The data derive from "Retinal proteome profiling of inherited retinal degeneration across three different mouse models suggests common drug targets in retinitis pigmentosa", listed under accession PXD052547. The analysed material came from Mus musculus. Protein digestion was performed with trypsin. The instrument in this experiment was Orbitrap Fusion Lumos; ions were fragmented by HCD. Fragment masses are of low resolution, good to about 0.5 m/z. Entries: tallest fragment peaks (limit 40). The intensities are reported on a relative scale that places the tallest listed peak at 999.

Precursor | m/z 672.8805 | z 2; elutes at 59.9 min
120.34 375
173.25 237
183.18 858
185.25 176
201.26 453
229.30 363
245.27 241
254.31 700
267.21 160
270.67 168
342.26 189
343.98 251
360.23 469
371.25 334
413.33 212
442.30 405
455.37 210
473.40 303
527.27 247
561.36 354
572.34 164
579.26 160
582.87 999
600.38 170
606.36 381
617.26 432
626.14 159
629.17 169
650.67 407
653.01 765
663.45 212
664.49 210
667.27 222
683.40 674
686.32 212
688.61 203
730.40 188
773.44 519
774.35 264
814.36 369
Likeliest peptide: EVMIVGVGEKIK(carb) (uncertain); or EVMIVGVGEK(carb)IK (uncertain)
The peaks do not settle the modification site.
Observed mass: 1343.746 Da
Peak identities for the leading candidate: 173.25 = y1-NH3 | 201.26 = a2 | 229.30 = b2 | 342.26 = b3-H2O | 360.23 = b3 | 413.33 = y3-H2O | 455.37 = b4-H2O | 473.40 = b4 | 572.34 = b5 | 600.38 = y5-NH3 | 617.26 = y5 | 629.17 = b6 | 773.44 = y7 | 774.35 = y7+i